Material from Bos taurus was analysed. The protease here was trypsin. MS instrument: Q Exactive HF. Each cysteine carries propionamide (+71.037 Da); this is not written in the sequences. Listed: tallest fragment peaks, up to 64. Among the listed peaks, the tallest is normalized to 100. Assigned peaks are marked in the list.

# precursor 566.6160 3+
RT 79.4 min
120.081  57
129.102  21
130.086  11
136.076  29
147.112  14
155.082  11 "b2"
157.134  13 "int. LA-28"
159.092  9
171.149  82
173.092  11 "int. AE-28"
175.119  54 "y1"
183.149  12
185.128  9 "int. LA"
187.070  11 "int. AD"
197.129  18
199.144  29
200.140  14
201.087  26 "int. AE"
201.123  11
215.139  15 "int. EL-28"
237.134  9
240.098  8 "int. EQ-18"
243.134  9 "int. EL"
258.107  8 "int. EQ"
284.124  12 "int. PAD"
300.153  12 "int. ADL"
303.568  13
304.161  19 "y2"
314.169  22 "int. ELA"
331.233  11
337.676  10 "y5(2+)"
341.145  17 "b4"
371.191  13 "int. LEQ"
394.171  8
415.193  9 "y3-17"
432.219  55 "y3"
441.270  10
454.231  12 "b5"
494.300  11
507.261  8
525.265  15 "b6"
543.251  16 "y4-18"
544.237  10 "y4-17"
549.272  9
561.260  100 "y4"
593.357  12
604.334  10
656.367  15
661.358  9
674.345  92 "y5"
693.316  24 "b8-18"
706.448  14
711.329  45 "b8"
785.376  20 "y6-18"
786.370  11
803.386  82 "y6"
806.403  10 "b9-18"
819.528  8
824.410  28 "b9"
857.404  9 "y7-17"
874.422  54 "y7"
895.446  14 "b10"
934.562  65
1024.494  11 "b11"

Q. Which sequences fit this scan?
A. GPADLAGELAELEQER
Certainty: 99%
Not ruled out: none found